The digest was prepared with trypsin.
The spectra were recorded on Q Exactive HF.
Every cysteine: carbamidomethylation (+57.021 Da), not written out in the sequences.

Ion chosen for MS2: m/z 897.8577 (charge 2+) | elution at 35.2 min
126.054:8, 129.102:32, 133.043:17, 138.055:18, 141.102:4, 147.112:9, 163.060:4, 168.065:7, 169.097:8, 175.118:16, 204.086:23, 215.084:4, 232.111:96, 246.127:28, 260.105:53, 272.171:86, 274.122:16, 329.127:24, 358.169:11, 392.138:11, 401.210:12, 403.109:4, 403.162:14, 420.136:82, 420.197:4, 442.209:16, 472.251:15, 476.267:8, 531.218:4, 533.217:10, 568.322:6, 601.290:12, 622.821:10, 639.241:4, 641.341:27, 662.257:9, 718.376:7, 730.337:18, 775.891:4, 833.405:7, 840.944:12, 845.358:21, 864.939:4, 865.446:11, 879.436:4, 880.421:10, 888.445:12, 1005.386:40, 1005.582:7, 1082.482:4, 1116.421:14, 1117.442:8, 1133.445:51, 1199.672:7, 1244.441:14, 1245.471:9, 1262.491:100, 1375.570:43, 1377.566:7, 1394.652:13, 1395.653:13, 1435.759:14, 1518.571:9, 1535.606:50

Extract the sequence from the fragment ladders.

Since the precursor at m/z 897.8577 has charge 2+, its neutral mass is 1793.701 Da.

y series, C-terminal end first, starting from the mass of water plus a proton (19.018):
y1 175.118: +156.100 = R
y2 272.171: +97.053 = P
y3 401.210: +129.039 = E
y4 472.251: +71.041 = A
y5 601.290: +129.039 = E
y6 730.337: +129.047 = E
y7 845.358: +115.021 = D
y8 1005.386: +160.028 = C(+57.02)
y9 1133.445: +128.059 = Q
y10 1262.491: +129.046 = E
y11 1375.570: +113.079 = L/I
y12 1535.606: +160.036 = C(+57.02)
From the last y ion to the intact peptide (MH+): 259.10 = a gap (could be C(+57.02) + V, or M + Q, in either order)

Beginning at a proton (1.007), read the b ions from the N-terminus:
b2 260.105: +259.098 = a gap (could be C(+57.02) + V, or M + Q, in either order)
b3 420.136: +160.031 = C(+57.02)
b4 533.217: +113.081 = L/I
b5 662.257: +129.040 = E

So far the sequence reads [259.098]CLEQCDEEAEPR, with masses in place of the unread parts. Mass does not tell L from I, so L stands for either.

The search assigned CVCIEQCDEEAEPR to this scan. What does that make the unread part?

C(+57.02)V accounts for the 259.098 gap (calc. 259.099).
Peptide mass: 1793.702 Da (calculated).

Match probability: 0.99
Explained peaks: 175.118 is y1; 272.171 is y2; 401.210 is y3; 472.251 is y4; 601.290 is y5; 730.337 is y6; 845.358 is y7; 1005.386 is y8; 1133.445 is y9; 1262.491 is y10; 1375.570 is y11; 1535.606 is y12; 260.105 is b2; 420.136 is b3; 533.217 is b4; 662.257 is b5; 1116.421 is y9-17; 1245.471 is y10-17; 1518.571 is y12-17; 133.043 is a1; 232.111 is a2; 392.138 is a3; 246.127 is CI-28 internal; 274.122 is CI internal; 403.162 is CIE internal; 531.218 is CIEQ internal